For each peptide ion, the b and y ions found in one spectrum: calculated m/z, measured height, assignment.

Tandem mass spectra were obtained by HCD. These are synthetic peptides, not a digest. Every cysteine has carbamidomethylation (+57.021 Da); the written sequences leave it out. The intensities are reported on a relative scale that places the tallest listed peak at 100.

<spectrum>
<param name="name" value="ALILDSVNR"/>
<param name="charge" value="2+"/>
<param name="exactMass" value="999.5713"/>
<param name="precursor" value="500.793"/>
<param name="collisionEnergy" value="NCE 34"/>
<moz>175.1190 185.1284 289.1619 298.2125 388.2303 475.2623 590.2892 703.3734 816.4574</moz>
<rel>31.3 70.5 4.1 20.9 3.4 56.6 78.5 100.0 67.1</rel>
<ann>"y1" "b2" "y2" "b3" "y3" "y4" "y5" "y6" "y7"</ann>
</spectrum>

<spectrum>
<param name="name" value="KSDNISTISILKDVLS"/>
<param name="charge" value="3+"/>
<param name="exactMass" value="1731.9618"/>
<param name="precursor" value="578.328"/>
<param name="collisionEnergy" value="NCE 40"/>
<moz>106.0499 216.1343 219.1339 323.1638 331.1612 445.2041 473.7456 530.2877 558.2882 561.3243 645.3203 674.4083 708.3907 746.3679 757.9249 859.4520 874.5244 946.4840 1059.5681 1172.6521</moz>
<rel>100.0 9.1 25.1 2.4 19.2 41.6 6.1 26.9 45.1 26.4 23.5 23.7 62.2 57.4 9.8 22.7 9.0 18.8 16.0 15.2</rel>
<ann>"y1" "b2" "y2" "b6²⁺" "b3" "b4" "b9²⁺" "b10²⁺" "b5" "y5" "b6" "y6" "b13²⁺" "b7" "b14²⁺" "b8" "y8" "b9" "b10" "b11"</ann>
</spectrum>

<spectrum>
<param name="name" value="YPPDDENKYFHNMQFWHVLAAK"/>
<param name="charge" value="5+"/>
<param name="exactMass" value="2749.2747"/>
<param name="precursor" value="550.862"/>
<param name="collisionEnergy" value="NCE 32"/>
<moz>147.1128 218.1499 261.1234 289.1870 319.7029 402.2711 486.2767 501.3395 543.6100 550.3060 597.9645 615.8262 638.3984 640.6628 672.8477 741.3771 760.0336 798.3759 814.9114 824.4777 971.5461</moz>
<rel>100.0 33.1 27.2 31.3 29.5 61.3 13.2 49.7 14.5 14.6 23.8 17.5 60.0 13.9 18.9 25.1 18.8 31.7 16.7 17.7 18.0</rel>
<ann>"y1" "y2" "b2" "y3" "y6²⁺" "y4" "y8²⁺" "y5" "y13³⁺" "y9²⁺" "y14³⁺" "y10²⁺" "y6" "y15³⁺" "y11²⁺" "y12²⁺" "y18³⁺" "y19³⁺" "y13²⁺" "y7" "y8"</ann>
</spectrum>

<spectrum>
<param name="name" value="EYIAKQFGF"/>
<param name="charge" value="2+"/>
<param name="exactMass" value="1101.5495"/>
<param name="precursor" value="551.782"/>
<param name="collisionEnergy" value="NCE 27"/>
<moz>166.0863 223.1077 293.1132 349.1870 370.1761 405.7291 406.1973 477.2344 487.2607 498.2347 605.3293 626.3297 697.3668 733.3879 810.4509 880.4564 937.4778 973.5142</moz>
<rel>29.4 26.9 34.8 0.8 5.0 13.2 3.5 1.2 1.6 7.0 0.6 44.6 100.0 3.3 48.6 4.0 3.9 1.3</rel>
<ann>"y1" "y2" "b2" "y6²⁺" "y3" "y7²⁺" "b3" "b4" "y8²⁺" "y4" "b5" "y5" "y6" "b6" "y7" "b7" "b8" "y8"</ann>
</spectrum>

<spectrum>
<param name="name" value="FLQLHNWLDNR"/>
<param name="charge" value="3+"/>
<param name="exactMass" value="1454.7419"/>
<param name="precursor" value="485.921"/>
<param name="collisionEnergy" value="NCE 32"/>
<moz>175.1190 261.1598 289.1619 377.2057 389.2183 404.1888 477.7307 517.2729 534.2727 598.3020 654.8440 703.3522 753.4042 817.3951 954.4540 1067.5381</moz>
<rel>15.2 12.7 100.0 1.8 6.3 24.2 50.0 30.9 20.1 11.3 36.3 35.3 2.9 63.3 38.1 10.0</rel>
<ann>"y1" "b2" "y2" "b6²⁺" "b3" "y3" "y7²⁺" "y4" "y8²⁺" "y9²⁺" "y10²⁺" "y5" "b6" "y6" "y7" "y8"</ann>
</spectrum>

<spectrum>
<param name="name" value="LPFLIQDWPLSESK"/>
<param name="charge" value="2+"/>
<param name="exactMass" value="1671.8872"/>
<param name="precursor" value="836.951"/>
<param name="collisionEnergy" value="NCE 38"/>
<moz>147.1128 211.1441 234.1448 358.2125 450.2195 471.2966 660.3563 846.4356 961.4625 1089.5211 1202.6052</moz>
<rel>20.8 73.1 46.9 100.0 36.5 43.9 95.5 32.0 14.0 13.5 22.3</rel>
<ann>"y1" "b2" "y2" "b3" "y4" "b4" "y6" "y7" "y8" "y9" "y10"</ann>
</spectrum>

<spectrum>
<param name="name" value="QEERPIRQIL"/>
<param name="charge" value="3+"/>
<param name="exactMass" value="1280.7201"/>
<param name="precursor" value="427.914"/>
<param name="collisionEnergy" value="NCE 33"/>
<moz>132.1019 245.1860 258.1085 448.2954 455.2487 512.8167 519.2780 529.3456 575.8200 577.3380 642.4297 739.4825 753.3890</moz>
<rel>59.9 7.3 2.3 47.2 28.3 100.0 19.4 27.0 5.5 74.6 10.7 63.1 6.6</rel>
<ann>"y1" "y2" "b2" "y7²⁺" "b7²⁺" "y8²⁺" "b8²⁺" "y4" "b9²⁺" "y9²⁺" "y5" "y6" "b6"</ann>
</spectrum>